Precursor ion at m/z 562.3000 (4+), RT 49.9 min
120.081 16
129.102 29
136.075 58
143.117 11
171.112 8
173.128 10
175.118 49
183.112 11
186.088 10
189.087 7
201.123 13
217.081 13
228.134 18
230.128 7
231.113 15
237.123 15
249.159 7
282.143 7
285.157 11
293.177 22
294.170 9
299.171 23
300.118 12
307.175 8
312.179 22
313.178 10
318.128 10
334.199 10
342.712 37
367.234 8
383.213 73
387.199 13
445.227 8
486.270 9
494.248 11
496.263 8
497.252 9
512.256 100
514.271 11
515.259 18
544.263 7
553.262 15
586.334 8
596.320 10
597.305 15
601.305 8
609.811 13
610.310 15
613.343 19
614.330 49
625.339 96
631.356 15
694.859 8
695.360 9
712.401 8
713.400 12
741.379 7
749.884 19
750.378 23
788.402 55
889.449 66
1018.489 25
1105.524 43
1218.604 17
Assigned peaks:
immonium F	120.081
immonium Y	136.075
internal GL-CO	143.117
internal GL	171.112
internal LS-CO	173.128
y1	175.118
internal LS-H2O	183.112
internal QG	186.088
internal SE-CO	189.087
internal LS	201.123
internal SE	217.081
internal QV	228.134
internal VQG	285.157
internal QGL	299.171
internal SET-H2O	300.118
y2	312.179
internal SET	318.128
y3	383.213
y7(2+)	445.227
y4-H2O	494.248
y4	512.256
y9-H2O(2+)	544.263
y9(2+)	553.262
y10(2+)	609.811
y10(2+)+i	610.310
y5	625.339
y12(2+)	694.859
y12(2+)+i	695.360
y13-H2O(2+)	749.884
y13-NH3(2+)	750.378
y6	788.402
y7	889.449
y8	1018.489
y9	1105.524
y10	1218.604
Top hit: (carb)-GFRQVVQGLLSETYLEAHR - 90%
Molecular formula: C99H156N30O30

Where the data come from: This sample is of Homo sapiens origin. Fragmentation technique: HCD.